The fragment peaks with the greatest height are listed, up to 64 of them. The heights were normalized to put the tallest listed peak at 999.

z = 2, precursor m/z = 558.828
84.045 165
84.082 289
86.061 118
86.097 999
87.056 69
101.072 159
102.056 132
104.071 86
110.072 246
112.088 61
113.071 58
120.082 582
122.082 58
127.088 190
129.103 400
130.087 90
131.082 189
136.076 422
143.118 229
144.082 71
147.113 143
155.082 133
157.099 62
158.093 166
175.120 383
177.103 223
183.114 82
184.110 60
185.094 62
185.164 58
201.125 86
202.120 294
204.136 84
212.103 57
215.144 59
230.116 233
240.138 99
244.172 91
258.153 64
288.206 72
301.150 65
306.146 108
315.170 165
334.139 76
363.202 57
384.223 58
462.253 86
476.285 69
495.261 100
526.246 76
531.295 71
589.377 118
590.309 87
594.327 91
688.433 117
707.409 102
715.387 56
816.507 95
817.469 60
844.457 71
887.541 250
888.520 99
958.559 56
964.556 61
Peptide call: (cam)-TAAQVLLSTR, probability 0.70
Neutral mass: 1115.641 Da
Explained peaks:
84.045 165 immonium Q-NH3
84.082 289 unassigned
86.061 118 unassigned
86.097 999 immonium L/I
87.056 69 unassigned
101.072 159 immonium Q
102.056 132 unassigned
104.071 86 unassigned
110.072 246 unassigned
112.088 61 immonium R-NH3
113.071 58 unassigned
120.082 582 unassigned
122.082 58 unassigned
127.088 190 unassigned
129.103 400 unassigned
130.087 90 unassigned
131.082 189 a1
136.076 422 unassigned
143.118 229 unassigned
144.082 71 unassigned
147.113 143 unassigned
155.082 133 unassigned
157.099 62 unassigned
158.093 166 y1-NH3
175.120 383 y1
177.103 223 unassigned
183.114 82 unassigned
184.110 60 unassigned
185.094 62 unassigned
185.164 58 unassigned
201.125 86 unassigned
202.120 294 a2
204.136 84 unassigned
212.103 57 b2-H2O
215.144 59 unassigned
230.116 233 b2
240.138 99 unassigned
244.172 91 unassigned
258.153 64 y2-H2O
288.206 72 unassigned
301.150 65 b3
306.146 108 unassigned
315.170 165 unassigned
334.139 76 unassigned
363.202 57 y3
384.223 58 unassigned
462.253 86 unassigned
476.285 69 y4
495.261 100 unassigned
526.246 76 unassigned
531.295 71 unassigned
589.377 118 y5
590.309 87 unassigned
594.327 91 unassigned
688.433 117 y6
707.409 102 unassigned
715.387 56 unassigned
816.507 95 y7
817.469 60 unassigned
844.457 71 unassigned
887.541 250 y8
888.520 99 unassigned
958.559 56 y9
964.556 61 unassigned

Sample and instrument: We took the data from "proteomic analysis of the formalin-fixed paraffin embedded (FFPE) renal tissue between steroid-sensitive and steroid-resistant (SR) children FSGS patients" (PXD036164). Organism of origin: Homo sapiens. Experimental condition: material: kidney biopsy, formalin-fixed paraffin-embedded; clinical group: focal segmental glomerulosclerosis (children). The protein sample was treated with trypsin for digestion. MS2 spectra: HCD, acquired on Q Exactive HF.